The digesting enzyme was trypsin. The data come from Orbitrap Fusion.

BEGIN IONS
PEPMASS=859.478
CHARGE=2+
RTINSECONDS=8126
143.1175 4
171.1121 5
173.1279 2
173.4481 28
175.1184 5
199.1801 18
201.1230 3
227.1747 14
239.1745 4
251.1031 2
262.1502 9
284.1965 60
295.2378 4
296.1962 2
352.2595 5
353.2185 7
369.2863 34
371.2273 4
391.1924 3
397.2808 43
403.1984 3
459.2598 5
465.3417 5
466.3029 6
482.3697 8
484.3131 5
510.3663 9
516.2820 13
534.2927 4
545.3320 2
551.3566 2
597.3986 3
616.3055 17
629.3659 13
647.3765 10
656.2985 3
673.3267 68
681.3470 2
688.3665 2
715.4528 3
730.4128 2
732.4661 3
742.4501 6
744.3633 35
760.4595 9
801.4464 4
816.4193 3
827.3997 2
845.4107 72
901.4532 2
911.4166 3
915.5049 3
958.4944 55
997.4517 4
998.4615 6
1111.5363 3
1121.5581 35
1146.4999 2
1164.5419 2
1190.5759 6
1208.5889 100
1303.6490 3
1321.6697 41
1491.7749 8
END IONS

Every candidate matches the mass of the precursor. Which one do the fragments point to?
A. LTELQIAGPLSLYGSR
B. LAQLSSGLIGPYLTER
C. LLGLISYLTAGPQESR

Answer: C (LLGLISYLTAGPQESR). Counting the matched b and y ions gives 2 for A, 2 for B and 18 for C.

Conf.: 99%
Peak identities:
175.12	y(1)
262.15	y(2)
391.19	y(3)
616.31	y(5)
673.33	y(6)
744.36	y(7)
845.41	y(8)
958.49	y(9)
1121.56	y(10)
1208.59	y(11)
1321.67	y(12)
1491.77	y(14)
227.17	b(2)
284.20	b(3)
397.28	b(4)
510.37	b(5)
597.40	b(6)
760.46	b(7)
656.30	y(6)-NH3
827.40	y(8)-H2O
1190.58	y(11)-H2O
1303.65	y(12)-H2O
742.45	b(7)-H2O
199.18	a(2)
369.29	a(4)
482.37	a(5)
732.47	a(7)
143.12	internal-LG-CO
171.11	internal-LG
173.13	internal-IS-CO
201.12	internal-IS
251.10	internal-SY
371.23	internal-GLIS